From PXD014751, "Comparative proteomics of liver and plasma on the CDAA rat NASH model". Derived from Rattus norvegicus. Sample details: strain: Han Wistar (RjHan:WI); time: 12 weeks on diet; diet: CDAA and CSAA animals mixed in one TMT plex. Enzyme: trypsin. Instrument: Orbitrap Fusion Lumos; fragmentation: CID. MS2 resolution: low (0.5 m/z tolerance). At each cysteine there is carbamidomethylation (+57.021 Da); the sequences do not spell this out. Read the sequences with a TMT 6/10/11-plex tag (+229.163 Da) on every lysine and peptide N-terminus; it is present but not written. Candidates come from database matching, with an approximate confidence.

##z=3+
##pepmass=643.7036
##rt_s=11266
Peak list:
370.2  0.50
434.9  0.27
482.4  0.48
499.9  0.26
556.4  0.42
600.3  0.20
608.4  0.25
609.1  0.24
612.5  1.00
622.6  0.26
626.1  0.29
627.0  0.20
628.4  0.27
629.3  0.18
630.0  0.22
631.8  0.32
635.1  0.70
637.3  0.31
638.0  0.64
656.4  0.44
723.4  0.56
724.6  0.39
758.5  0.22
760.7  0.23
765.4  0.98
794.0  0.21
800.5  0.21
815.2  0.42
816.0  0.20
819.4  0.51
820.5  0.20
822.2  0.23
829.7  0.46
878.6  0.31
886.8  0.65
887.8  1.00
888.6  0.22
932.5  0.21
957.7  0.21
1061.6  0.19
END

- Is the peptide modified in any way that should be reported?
  Nope.

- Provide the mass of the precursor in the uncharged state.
  A neutral mass of 1928.089 Da follows from (m/z − 1.00728) × 3.

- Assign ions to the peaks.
  370.2 y6^2
434.9 y7^2
482.4 y4
628.4 a4 or y10-H2O^2
637.3 y10^2
656.4 b4
758.5 y12^2
815.2 y13^2
819.4 b5
820.5 b5 13C
829.7 b12^2
932.5 b6
1061.6 b7

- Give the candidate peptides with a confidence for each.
  AILEYLEETRPIPR
Assignment confidence: 0.99